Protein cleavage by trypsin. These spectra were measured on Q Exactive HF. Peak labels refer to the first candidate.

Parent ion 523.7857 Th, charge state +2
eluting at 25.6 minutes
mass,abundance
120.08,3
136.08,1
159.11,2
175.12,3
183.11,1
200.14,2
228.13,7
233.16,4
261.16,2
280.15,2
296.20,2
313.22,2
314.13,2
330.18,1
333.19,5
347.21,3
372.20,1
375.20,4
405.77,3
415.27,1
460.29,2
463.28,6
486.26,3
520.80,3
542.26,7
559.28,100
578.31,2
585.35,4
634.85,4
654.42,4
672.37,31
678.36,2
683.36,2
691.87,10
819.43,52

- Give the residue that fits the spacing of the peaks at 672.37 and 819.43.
  With a residue mass of 147.07, phenylalanine (F) matches the gap of 147.06.

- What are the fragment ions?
  * 120.08 = imm. F
* 175.12 = y1
* 200.14 = a3
* 228.13 = b3
* 233.16 = internal-IF-CO
* 261.16 = internal-IF
* 280.15 = y5 2+
* 314.13 = internal-PES
* 333.19 = y3
* 347.21 = a4
* 375.20 = b4
* 486.26 = y9-H2O 2+
* 542.26 = y5-NH3
* 559.28 = y5
* 672.37 = y6
* 819.43 = y7

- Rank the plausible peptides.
  GGIFLPESAR (prob. 0.99)

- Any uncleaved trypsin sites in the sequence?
  No missed sites.

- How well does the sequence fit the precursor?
  The mass error is +1.1 ppm, as the calculated m/z is 523.7851.